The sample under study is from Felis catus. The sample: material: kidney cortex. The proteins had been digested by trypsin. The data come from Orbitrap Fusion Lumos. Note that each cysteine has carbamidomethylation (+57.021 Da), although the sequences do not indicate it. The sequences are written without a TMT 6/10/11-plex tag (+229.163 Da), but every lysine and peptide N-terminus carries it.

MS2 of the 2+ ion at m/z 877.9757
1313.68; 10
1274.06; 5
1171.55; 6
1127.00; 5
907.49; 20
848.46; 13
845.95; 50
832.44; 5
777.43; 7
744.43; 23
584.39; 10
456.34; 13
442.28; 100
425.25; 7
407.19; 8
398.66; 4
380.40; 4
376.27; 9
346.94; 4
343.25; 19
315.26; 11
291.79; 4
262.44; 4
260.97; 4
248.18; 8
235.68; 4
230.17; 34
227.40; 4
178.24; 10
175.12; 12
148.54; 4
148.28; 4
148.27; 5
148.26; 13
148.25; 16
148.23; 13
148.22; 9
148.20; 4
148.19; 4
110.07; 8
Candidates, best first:
  LLQCYPPPDPAVR [near certain]
PTMs: only the fixed ones; Elemental formula: C77[13C]4H128N19[15N]O21S; Calculated monoisotopic mass: 1753.9388 Da; Cleavages seen: 7 of 12; Protein match: AP-2 complex subunit alpha (AP2A2, A0ABI7W4J1); Taxon: Felis catus
Annotated peaks:
  175.12 y(1)
  230.17 whole tag
  315.26 a(1)
  343.25 b(1)
  407.19 PPPD internal
  425.25 y(4)-NH3
  442.28 y(4)
  456.34 b(2)
  584.39 b(3)
  744.43 b(4)
  848.46 y(8)
  907.49 b(5)
  1171.55 y(10)
  1313.68 b(9)